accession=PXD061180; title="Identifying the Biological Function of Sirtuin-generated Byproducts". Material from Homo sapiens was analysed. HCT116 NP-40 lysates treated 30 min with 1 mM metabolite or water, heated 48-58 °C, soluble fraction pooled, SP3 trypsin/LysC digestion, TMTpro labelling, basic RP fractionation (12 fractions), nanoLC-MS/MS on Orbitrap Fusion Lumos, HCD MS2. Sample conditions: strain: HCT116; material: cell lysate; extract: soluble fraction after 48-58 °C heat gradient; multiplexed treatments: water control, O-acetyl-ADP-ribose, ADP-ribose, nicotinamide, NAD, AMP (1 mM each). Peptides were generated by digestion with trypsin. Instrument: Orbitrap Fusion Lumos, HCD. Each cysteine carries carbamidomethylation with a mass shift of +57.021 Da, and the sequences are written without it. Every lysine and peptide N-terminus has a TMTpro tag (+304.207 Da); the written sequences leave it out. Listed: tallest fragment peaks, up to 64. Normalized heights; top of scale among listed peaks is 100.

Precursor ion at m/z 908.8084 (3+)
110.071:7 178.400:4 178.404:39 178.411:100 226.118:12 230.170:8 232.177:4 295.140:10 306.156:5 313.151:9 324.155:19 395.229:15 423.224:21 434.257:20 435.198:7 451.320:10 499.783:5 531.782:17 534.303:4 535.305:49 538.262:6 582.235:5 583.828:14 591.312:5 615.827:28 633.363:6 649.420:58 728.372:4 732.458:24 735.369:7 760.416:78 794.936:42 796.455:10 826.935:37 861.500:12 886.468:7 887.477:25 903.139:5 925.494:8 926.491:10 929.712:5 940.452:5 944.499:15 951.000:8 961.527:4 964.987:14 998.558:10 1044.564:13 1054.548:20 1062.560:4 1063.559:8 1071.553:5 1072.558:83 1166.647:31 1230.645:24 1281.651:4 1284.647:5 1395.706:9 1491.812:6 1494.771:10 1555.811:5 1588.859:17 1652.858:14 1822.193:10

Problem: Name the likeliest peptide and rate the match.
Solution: {"ETPQPSQPPEVPAHEM(+15.99)PTK": "99%"}

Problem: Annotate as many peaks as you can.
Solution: 1072.558: b7 | 760.416: b4 | 649.420: y3 | 535.305: b2 | 794.936: y12-CH4SO++ | 826.935: y12++ | 1166.647: y8-CH4SO | 615.827: y8++ | 887.477: precursor-CH4SO+++ | 732.458: y4-CH4SO | 1230.645: y8 | 423.224: int. PPEV | 1054.548: b7-H2O | 434.257: b1 | 324.155: int. PPE | 1588.859: y12-CH4SO | 531.782: y6++ | 944.499: b6 | 583.828: y8-CH4SO++ | 1652.858: y12 | 964.987: b15++ | 1044.564: a7 | 226.118: int. PQ | 861.500: y5-CH4SO | 295.140: int. QPS-H2O | 998.558: y6-CH4SO | 796.455: y4 | 926.491: b6-H2O | 1494.771: b11 | 451.320: y1 | 1395.706: b10 | 313.151: int. QPS | 925.494: y5 | 110.071: imm. H | 435.198: int. PAHE | 1491.812: y11-CH4SO | 538.262: int. PQPSQ | 306.156: int. PAH | 582.235: int. PAHEM(+15.99) | 499.783: y6-CH4SO++ | 903.139: precursor-NH3+++ | 1555.811: y11 | 591.312: int. PPEVPA | 1062.560: y6

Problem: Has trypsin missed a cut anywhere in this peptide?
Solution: None were missed.

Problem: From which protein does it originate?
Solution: Centrosomal protein of 170 kDa protein B (CEP170B, Q9Y4F5), residues 232 to 250.

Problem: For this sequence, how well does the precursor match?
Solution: Calculated m/z: 908.8101; error: -1.9 ppm.

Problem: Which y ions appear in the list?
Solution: y1, y3, y4, y5, y6, y8, y11 and y12.